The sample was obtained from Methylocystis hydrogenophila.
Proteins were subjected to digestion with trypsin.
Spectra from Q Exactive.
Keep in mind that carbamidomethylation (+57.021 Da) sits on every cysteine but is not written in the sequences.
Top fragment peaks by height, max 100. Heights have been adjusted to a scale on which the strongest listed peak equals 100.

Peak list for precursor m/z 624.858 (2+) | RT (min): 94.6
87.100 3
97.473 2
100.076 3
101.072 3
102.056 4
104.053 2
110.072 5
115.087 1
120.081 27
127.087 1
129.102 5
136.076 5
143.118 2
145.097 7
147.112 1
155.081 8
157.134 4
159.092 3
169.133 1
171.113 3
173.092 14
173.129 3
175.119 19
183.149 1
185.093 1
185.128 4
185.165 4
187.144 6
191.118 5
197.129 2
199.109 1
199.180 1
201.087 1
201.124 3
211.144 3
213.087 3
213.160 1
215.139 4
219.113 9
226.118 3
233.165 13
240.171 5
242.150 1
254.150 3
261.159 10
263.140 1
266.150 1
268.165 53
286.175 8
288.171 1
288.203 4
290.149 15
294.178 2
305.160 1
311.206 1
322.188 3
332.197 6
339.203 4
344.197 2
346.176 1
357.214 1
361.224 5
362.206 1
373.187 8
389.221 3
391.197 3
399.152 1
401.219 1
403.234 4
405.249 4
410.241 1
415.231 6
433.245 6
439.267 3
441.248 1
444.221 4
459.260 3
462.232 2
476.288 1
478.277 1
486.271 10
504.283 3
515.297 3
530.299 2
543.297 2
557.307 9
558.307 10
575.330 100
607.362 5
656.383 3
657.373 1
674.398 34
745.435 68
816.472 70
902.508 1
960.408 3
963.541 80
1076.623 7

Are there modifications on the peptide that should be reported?
No, nothing to report.

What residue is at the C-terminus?
It is arginine (R).

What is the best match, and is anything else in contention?
ATIFAAVPGVFR - 99%

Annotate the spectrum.
175.12: y(1); 322.19: y(2); 478.28: y(4); 745.44: y(7); 816.47: y(8); 963.54: y(9); 1076.62: y(10); 173.09: b(2); 286.18: b(3); 433.25: b(4); 504.28: b(5); 305.16: y(2)-17; 558.31: y(5)-17; 657.37: y(6)-17; 530.30: y(10)-17^2+; 155.08: b(2)-18; 268.17: b(3)-18; 415.23: b(4)-18; 486.27: b(5)-18; 557.31: b(6)-18; 656.38: b(7)-18; 145.10: a(2); 405.25: a(4); 476.29: a(5); 143.12: internal AV-28; 169.13: internal VP-28; 171.11: internal AV; 187.14: internal TI-28; 191.12: internal FA-28; 197.13: internal VP; 215.14: internal TI; 219.11: internal FA; 233.17: internal IF-28; 242.15: internal AAV; 254.15: internal VPG; 261.16: internal IF; 290.15: internal FAA; 332.20: internal IFA; 339.20: internal AAVP; 344.20: internal TIF-18; 362.21: internal TIF; 389.22: internal FAAV; 401.22: internal PGVF; 403.23: internal IFAA; 120.08: imm. F

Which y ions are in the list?
y1, y2, y4, y7, y8, y9 and y10.